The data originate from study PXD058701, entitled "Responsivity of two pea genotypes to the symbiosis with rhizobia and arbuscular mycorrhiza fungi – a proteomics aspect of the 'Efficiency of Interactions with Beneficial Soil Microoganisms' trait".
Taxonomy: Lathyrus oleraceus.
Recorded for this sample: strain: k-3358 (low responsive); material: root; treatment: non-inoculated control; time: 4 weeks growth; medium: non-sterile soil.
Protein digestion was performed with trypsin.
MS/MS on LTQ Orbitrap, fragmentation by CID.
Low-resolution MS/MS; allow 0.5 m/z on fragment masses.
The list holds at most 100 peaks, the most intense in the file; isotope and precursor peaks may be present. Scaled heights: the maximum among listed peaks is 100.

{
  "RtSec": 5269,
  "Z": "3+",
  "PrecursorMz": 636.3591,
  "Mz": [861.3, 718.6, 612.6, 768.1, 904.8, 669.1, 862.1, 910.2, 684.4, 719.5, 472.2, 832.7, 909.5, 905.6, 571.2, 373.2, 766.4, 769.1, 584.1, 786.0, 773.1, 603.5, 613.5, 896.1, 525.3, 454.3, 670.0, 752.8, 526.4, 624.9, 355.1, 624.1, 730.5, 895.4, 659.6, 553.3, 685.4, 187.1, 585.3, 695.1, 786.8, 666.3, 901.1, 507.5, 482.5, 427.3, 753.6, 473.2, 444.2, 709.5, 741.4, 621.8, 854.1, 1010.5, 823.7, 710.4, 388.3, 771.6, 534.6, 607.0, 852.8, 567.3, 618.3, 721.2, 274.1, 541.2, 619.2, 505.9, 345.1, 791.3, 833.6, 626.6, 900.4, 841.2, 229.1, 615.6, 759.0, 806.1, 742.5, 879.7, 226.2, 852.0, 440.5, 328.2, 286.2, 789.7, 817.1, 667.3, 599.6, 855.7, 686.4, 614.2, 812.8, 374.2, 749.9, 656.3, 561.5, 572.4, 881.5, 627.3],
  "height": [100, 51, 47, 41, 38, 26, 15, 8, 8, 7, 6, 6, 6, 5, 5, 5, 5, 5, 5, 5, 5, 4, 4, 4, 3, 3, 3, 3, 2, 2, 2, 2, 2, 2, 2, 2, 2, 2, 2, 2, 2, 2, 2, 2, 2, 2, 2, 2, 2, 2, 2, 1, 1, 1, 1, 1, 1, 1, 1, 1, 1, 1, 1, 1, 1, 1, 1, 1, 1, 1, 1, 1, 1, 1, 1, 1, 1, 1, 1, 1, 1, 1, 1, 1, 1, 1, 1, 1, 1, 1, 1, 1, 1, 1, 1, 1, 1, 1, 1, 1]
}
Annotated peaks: 525.3 y4; 766.4 y7; 584.1 y11++; 612.6 y12++; 669.1 y13++; 718.6 y14++; 768.1 y15++; 832.7 y16++; 861.3 y17++; 904.8 y18++; 187.1 b2; 373.2 b4; 472.2 b5; 684.4 b7; 454.3 b5-H2O; 553.3 b6-H2O; 666.3 b7-H2O; 909.5 b10-H2O; 374.2 b4 13C; 473.2 b5 13C; 667.3 b7-H2O 13C; 685.4 b7 13C
Peptide matches: {"VSGEVVLGDATLGAIHIQK": "confident"}
Calculated mass: 1906.0524 Da; Matched intensity: 70%; Cleavages seen: 10 of 18; Neutral mass: 1906.055 Da; Residues whose order the peaks leave open: D9-L12, G13-I15, H16-K19